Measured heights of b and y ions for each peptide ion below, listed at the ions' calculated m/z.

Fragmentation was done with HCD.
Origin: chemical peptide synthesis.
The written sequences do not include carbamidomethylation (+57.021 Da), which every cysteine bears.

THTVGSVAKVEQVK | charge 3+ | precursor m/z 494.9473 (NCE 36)
147.113 : 32 <y1>, 239.114 : 100 <b2>, 246.181 : 17 <y2>, 340.162 : 17 <b3>, 365.727 : 9 <y6^2>,
374.240 : 11 <y3>, 401.245 : 8 <y7^2>, 439.230 : 4 <b4>, 450.779 : 1 <y8^2>, 490.780 : 2 <b10^2>,
494.295 : 4 <y9^2>, 496.251 : 7 <b5>, 503.282 : 28 <y4>, 522.806 : 17 <y10^2>, 555.301 : 6 <b11^2>,
572.340 : 6 <y11^2>, 583.283 : 17 <b6>, 602.351 : 56 <y5>, 622.864 : 10 <y12^2>, 682.352 : 7 <b7>,
730.446 : 27 <y6>, 753.389 : 10 <b8>, 801.483 : 30 <y7>, 881.484 : 3 <b9>, 900.551 : 4 <y8>,
987.583 : 3 <y9>, 1044.605 : 21 <y10>

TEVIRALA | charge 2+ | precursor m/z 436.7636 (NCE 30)
203.139 : 2 <y2>, 231.098 : 53 <b2>, 300.179 : 2 <b5^2>, 321.719 : 2 <y6^2>, 330.166 : 6 <b3>,
335.698 : 6 <b6^2>, 430.277 : 10 <y4>, 543.361 : 36 <y5>, 599.351 : 3 <b5>, 642.430 : 100 <y6>,
670.388 : 8 <b6>, 771.472 : 10 <y7>, 783.472 : 3 <b7>

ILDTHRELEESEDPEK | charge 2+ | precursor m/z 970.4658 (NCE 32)
147.113 : 27 <y1>, 227.175 : 4 <b2>, 276.155 : 7 <y2>, 373.208 : 100 <y3>, 488.235 : 10 <y4>,
580.309 : 4 <b5>, 618.815 : 4 <b10^2>, 662.331 : 5 <b11^2>, 704.310 : 7 <y6>, 749.344 : 4 <y12^2>,
784.365 : 30 <b13^2>, 799.868 : 27 <y13^2>, 833.352 : 4 <y7>, 857.382 : 6 <y14^2>, 865.453 : 4 <b7>,
897.413 : 9 <b15^2>, 913.924 : 5 <y15^2>, 962.395 : 6 <y8>, 978.537 : 6 <b8>, 1107.579 : 12 <b9>,
1204.522 : 3 <y10>, 1236.622 : 10 <b10>, 1323.654 : 3 <b11>, 1360.623 : 3 <y11>, 1452.697 : 16 <b12>,
1497.682 : 3 <y12>, 1567.724 : 97 <b13>, 1793.819 : 3 <b15>

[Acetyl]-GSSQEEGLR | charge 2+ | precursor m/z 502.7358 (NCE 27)
175.119 : 31 <y1>, 187.071 : 16 <b2>, 274.103 : 12 <b3>, 288.203 : 7 <y2>, 345.224 : 44 <y3>,
366.188 : 16 <y6^2>, 402.162 : 9 <b4>, 409.704 : 24 <y7^2>, 453.220 : 17 <y8^2>, 531.205 : 12 <b5>,
603.310 : 100 <y5>, 717.269 : 3 <b7>, 731.368 : 49 <y6>, 818.400 : 16 <y7>

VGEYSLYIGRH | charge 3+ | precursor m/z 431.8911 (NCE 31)
156.077 : 100 <y1>, 157.097 : 17 <b2>, 241.645 : 8 <y4^2>, 286.140 : 8 <b3>, 312.178 : 4 <y2>,
323.177 : 14 <y5^2>, 369.199 : 90 <y3>, 379.719 : 9 <y6^2>, 423.235 : 10 <y7^2>, 449.203 : 3 <b4>,
482.283 : 90 <y4>, 504.767 : 15 <y8^2>, 569.288 : 4 <y9^2>, 597.799 : 17 <y10^2>, 645.347 : 90 <y5>,
649.319 : 3 <b6>, 758.431 : 29 <y6>, 845.463 : 38 <y7>, 1008.526 : 8 <y8>

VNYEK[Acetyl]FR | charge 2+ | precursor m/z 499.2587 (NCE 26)
175.119 : 5 <y1>, 214.119 : 42 <b2>, 322.187 : 12 <y2>, 377.182 : 4 <b3>, 392.703 : 11 <y5^2>,
449.725 : 7 <y6^2>, 492.293 : 35 <y3>, 506.225 : 1 <b4>, 621.336 : 37 <y4>, 784.399 : 100 <y5>,
898.442 : 38 <y6>

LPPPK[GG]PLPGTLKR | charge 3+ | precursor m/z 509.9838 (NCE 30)
175.119 : 5 <y1>, 211.144 : 14 <b2>, 303.214 : 1 <y2>, 308.197 : 2 <b3>, 324.197 : 2 <b5^2>,
336.214 : 22 <y6^2>, 372.724 : 8 <b6^2>, 429.266 : 2 <b7^2>, 517.346 : 2 <y4>, 562.351 : 4 <y9^2>,
574.367 : 9 <y5>, 610.877 : 15 <y10^2>, 647.388 : 12 <b5>, 659.404 : 100 <y11^2>, 671.420 : 38 <y6>,
707.930 : 7 <y12^2>, 744.440 : 5 <b6>, 784.504 : 1 <y7>, 857.524 : 4 <b7>, 881.557 : 9 <y8>

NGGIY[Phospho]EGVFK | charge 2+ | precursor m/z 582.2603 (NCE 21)
147.113 : 11 <y1>, 172.072 : 23 <b2>, 229.093 : 28 <b3>, 294.181 : 19 <y2>, 342.177 : 24 <b4>,
393.250 : 1 <y3>, 450.271 : 9 <y4>, 468.217 : 13 <y7^2>, 496.728 : 25 <y8^2>, 525.239 : 35 <y9^2>,
579.314 : 16 <y5>, 585.207 : 4 <b5>, 822.343 : 100 <y6>, 870.339 : 5 <b8>, 935.427 : 17 <y7>,
992.449 : 21 <y8>, 1017.408 : 2 <b9>, 1049.470 : 3 <y9>

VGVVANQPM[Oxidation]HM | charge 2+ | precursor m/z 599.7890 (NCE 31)
150.058 : 1 <y1>, 157.097 : 20 <b2>, 256.166 : 98 <b3>, 287.117 : 26 <y2>, 355.234 : 14 <b4>,
387.157 : 3 <y6^2>, 422.676 : 4 <y7^2>, 426.271 : 8 <b5>, 434.153 : 5 <y3>, 472.210 : 10 <y8^2>,
521.744 : 4 <y9^2>, 525.263 : 1 <b10^2>, 531.205 : 100 <y4>, 540.314 : 3 <b6>, 550.255 : 2 <y10^2>,
659.264 : 7 <y5>, 668.373 : 6 <b7>, 773.307 : 41 <y6>, 844.344 : 86 <y7>, 943.412 : 49 <y8>,
1042.481 : 3 <y9>, 1099.502 : 12 <y10>